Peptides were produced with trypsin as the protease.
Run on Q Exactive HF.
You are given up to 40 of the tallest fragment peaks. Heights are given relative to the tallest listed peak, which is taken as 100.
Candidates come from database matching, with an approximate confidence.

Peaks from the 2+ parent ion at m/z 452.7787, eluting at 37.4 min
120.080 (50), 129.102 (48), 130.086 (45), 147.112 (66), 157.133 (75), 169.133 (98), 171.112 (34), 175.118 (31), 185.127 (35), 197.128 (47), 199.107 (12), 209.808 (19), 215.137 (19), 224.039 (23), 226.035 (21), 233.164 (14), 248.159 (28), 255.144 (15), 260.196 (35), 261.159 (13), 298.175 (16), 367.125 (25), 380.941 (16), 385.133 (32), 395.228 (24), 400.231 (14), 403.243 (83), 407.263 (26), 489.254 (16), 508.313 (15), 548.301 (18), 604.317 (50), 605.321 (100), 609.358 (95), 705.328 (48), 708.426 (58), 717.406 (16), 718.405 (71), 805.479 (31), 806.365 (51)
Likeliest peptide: VPVTLFTK
Confidence: secure, 99%
Other candidates: nothing close
Chemical formula: C44H73N9O11
Monoisotopic mass: 903.5430 Da
Explained intensity: 49%
Bonds covered: 7 of 7
Residues the ladder does not order: none
Peak assignments: 120.080 [Imm-F], 129.102 [y1-18], 130.086 [y1-17], 147.112 [y1], 169.133 [a2], 197.128 [b2], 215.137 [internal TL], 233.164 [internal LF-28], 248.159 [y2], 261.159 [internal LF], 298.175 [internal PVT], 395.228 [y3], 403.243 [y7^2], 508.313 [y4], 609.358 [y5], 708.426 [y6], 805.479 [y7]